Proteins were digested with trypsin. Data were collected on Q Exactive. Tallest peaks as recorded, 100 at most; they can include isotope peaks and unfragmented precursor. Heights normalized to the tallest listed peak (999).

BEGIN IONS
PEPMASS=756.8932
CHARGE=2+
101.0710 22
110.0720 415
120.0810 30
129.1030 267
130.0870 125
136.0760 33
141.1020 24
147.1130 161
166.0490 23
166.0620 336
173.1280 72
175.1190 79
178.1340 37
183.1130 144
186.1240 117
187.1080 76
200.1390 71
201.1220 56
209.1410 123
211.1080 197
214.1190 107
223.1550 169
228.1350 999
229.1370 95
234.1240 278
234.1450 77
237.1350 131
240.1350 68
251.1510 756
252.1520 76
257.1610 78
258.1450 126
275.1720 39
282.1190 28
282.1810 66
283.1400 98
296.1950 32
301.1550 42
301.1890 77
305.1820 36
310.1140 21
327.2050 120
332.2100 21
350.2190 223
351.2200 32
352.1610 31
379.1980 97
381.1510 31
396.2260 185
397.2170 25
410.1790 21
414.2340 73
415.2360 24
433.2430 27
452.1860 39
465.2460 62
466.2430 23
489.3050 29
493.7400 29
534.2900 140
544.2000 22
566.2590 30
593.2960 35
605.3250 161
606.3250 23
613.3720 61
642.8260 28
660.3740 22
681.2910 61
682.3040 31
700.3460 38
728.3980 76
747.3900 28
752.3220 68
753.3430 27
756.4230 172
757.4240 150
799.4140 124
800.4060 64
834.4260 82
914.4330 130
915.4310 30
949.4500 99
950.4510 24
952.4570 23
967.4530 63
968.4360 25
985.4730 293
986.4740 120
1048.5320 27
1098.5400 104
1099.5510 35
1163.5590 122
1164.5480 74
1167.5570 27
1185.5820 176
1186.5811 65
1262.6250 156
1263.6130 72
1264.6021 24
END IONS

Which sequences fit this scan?
IHVDVDSSGNTLQK
P(correct): 0.90

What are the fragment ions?
- y1, 147.1130
- y2, 275.1720
- y4, 489.3050
- y6, 660.3740
- y8, 834.4260
- y9, 949.4500
- y10, 1048.5320
- y11, 1163.5590
- y12, 1262.6250
- y13(2+), 700.3460
- b2, 251.1510
- b3, 350.2190
- b4, 465.2460
- y1-H2O, 129.1030
- y1-NH3, 130.0870
- y2-H2O, 257.1610
- y2-NH3, 258.1450
- b3-H2O, 332.2100
- a2, 223.1550
- int(HVD), 352.1610
- immonium Q, 101.0710
- immonium H, 110.0720
- b2 isotope, 252.1520
- b3 isotope, 351.2200
- y9 isotope, 950.4510
Probable second peptide in the scan: LNVSIADGHATQASK (2+, m/z 756.39): b2 228.1350, y2 234.1450, y3 305.1820, b3 327.2050, b4 414.2340, y4 433.2430, y5 534.2900, y6 605.3250, y9 914.4330, y10 985.4730, y12 1185.5820